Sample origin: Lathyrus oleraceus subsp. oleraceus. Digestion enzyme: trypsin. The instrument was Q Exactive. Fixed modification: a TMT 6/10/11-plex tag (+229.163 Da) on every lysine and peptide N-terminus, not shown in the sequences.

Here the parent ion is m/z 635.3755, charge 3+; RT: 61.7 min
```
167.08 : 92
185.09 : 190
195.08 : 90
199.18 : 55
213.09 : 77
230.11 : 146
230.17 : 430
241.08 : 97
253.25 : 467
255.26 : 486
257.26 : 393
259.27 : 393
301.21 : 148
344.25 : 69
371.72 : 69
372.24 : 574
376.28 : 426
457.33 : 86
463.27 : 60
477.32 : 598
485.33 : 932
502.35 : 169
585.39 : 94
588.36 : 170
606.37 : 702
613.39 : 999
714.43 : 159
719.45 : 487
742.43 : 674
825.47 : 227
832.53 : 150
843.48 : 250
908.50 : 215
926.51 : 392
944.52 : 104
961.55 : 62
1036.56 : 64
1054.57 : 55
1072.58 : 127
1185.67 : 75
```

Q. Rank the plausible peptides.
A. AALQETTQLIETK
P(correct): 0.99

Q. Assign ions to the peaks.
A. 230.11 int(TQ); 230.17 cleaved tag; 301.21 b1; 344.25 a2; 372.24 b2; 376.28 y1; 457.33 a3; 477.32 y2; 485.33 b3; 585.39 a4; 588.36 y3-H2O; 606.37 y3; 613.39 b4; 714.43 a5; 719.45 y4; 742.43 b5; 825.47 b6-H2O; 832.53 y5; 843.48 b6; 926.51 b7-H2O; 944.52 b7; 1054.57 b8-H2O; 1072.58 b8; 1185.67 b9

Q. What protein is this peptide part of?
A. Serine protease eda2 (KIW84_042964, A0A9D4XE43, Pisum sativum), residues 226 to 238.

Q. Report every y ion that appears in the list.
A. y1, y2, y3, y4 and y5.

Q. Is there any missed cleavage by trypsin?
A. None.

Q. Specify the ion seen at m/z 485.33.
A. You are looking at b3 at m/z 485.33, which corresponds to the first 3 residues (AAL), charge 1+.